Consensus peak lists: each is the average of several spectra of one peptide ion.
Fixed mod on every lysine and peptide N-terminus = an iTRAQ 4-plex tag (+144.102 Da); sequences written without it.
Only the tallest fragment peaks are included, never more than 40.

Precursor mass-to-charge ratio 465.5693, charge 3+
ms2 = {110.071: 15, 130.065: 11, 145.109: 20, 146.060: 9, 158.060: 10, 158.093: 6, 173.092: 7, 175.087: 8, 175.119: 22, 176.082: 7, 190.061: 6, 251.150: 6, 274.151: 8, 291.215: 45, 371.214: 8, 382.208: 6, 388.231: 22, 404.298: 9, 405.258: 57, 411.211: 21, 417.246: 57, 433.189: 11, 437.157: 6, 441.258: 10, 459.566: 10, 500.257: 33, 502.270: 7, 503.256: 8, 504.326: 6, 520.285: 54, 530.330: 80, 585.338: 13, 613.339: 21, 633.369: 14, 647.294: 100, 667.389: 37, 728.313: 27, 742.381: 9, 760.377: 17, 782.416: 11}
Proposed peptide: EHW(+15.99)DHLLER [confident, 99%]
Modified residues: oxidation on W3
Theoretical neutral mass: 1393.6860 Da
Matched intensity: 39%
Bond coverage: 7 of 8
Marked peaks: 110.071 imm H | 145.109 tag ion | 158.093 y1-17 | 175.119 y1 | 274.151 b1 | 411.211 b2 | 417.246 y3 | 433.189 b5^2 | 459.566 p-18^3 | 530.330 y4 | 667.389 y5 | 728.313 b4 | 782.416 y6

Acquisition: Sample: Plasmodium falciparum. The spectra were recorded with HCD fragmentation.